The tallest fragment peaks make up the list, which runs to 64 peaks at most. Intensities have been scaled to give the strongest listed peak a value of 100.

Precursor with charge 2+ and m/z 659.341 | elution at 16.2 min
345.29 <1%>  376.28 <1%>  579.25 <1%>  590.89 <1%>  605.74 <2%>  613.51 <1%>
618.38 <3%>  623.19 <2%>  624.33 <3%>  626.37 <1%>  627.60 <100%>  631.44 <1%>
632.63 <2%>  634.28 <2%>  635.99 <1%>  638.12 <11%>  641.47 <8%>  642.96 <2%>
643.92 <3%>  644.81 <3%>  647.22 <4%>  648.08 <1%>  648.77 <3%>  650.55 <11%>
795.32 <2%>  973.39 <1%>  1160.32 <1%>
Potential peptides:
#1 (tmt)-DAYSEM(ox)K(tmt) | 90%
Mods: a TMT 6/10/11-plex tag on the N-terminus, oxidation on M6 and a TMT 6/10/11-plex tag on K7
Chemical formula: C51[13C]8H94N10[15N]2O19S
Theoretical neutral mass: 1316.6688 Da
Intensity explained: 9%
Backbone bonds with an ion: 3 of 6
Protein match: Novel acetylcholine receptor chaperone (TMEM35A, Q53FP2)
Protein positions: 35-41
Taxon: Homo sapiens
Precursor neutral mass: 1316.667 Da
Assigned peaks:
376.28 → y1
579.25 → b3
795.32 → b5
650.55 → prec-H2O 2+

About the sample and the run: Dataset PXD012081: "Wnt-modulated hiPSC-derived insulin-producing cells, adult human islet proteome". The biological material was derived from Homo sapiens. Conditions of this sample: run type: fraction series; material: hiPSC-derived pancreatic endocrine cells and adult pancreatic islets (mixed in TMT pool); extract: basic pH reversed-phase peptide fraction. Digestion of the proteins employed trypsin. Fragmentation: CID; instrument: Orbitrap Fusion. MS2 resolution: low (0.5 m/z tolerance).